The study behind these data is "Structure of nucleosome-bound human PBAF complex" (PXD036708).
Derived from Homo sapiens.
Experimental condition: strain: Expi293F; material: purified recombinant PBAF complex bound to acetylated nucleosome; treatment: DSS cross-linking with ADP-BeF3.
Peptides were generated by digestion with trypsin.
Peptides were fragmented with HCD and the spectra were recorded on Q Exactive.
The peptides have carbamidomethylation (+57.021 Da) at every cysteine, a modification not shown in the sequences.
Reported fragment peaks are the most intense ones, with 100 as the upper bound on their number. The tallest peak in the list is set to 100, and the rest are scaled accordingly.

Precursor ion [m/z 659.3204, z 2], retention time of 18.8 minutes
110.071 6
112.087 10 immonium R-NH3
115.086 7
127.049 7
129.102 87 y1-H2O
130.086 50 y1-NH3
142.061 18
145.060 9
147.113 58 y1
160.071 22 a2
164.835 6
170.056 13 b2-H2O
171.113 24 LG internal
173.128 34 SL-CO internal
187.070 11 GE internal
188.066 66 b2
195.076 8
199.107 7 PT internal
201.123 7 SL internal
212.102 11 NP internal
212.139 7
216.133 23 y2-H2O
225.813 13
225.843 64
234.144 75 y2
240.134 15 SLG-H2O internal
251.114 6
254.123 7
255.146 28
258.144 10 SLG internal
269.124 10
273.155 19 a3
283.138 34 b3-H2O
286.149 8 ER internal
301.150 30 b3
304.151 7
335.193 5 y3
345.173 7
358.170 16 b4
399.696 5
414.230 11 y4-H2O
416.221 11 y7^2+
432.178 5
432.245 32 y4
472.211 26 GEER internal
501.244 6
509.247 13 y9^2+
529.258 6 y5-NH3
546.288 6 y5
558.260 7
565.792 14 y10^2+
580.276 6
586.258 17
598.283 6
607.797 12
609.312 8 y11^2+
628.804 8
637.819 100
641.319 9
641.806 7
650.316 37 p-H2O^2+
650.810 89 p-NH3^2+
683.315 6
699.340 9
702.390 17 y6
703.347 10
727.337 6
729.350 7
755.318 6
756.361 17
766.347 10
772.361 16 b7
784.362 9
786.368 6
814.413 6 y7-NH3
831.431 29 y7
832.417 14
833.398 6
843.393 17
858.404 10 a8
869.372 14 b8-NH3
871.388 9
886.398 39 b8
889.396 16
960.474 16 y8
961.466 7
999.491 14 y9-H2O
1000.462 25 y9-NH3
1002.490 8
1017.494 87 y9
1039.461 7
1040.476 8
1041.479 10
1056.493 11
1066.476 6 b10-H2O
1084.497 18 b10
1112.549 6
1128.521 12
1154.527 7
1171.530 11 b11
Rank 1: (carb)-GSLGEERNPTSK (prob. 90%)
Modifications: carbamylation on the N-terminus | Monoisotopic mass: 1316.6321 Da | Precursor mass error: -4.4 ppm | Backbone bonds with an ion: 11 of 11 | Protein: Protein polybromo-1 (PBRM1, Q86U86)